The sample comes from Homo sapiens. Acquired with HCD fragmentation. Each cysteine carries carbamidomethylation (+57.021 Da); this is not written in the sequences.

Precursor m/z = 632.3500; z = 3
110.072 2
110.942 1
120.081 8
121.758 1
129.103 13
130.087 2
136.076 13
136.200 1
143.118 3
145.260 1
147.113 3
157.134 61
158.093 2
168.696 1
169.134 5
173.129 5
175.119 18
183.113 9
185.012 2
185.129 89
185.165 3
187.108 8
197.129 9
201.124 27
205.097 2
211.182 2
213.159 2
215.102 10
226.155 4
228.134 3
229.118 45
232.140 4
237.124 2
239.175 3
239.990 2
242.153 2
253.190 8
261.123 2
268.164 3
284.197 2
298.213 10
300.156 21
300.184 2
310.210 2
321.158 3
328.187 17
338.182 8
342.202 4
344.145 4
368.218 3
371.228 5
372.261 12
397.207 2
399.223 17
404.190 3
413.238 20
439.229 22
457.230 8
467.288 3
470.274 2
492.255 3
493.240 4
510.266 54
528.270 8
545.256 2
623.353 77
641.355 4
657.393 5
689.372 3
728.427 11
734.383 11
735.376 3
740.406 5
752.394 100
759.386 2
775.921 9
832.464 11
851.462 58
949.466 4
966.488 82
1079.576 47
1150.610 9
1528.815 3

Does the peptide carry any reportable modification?
Yes. To report: oxidation on M2.

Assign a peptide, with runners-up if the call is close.
AM[Oxidation]LGVKLSLDVEIATYR
Conf.: good

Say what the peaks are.
175.119	y1
338.182	y2
439.229	y3
510.266	y4
623.353	y5
752.394	y6
851.462	y7
966.488	y8
1079.576	y9
158.093	y1-NH3
321.158	y2-NH3
492.255	y4-H2O
493.240	y4-NH3
734.383	y6-H2O
949.466	y8-NH3
268.164	b3-CH4SO
157.134	int(IA-CO)
173.129	int(LS-CO)
183.113	int(LS-H2O)
185.129	int(IA)
187.108	int(DV-CO)
201.124	int(LS)
215.102	int(DV)
229.118	int(LD)
328.187	int(LDV)
342.202	int(VEI)
344.145	int(DVE)
413.238	int(VEIA)
457.230	int(LDVE)
136.076	immonium Y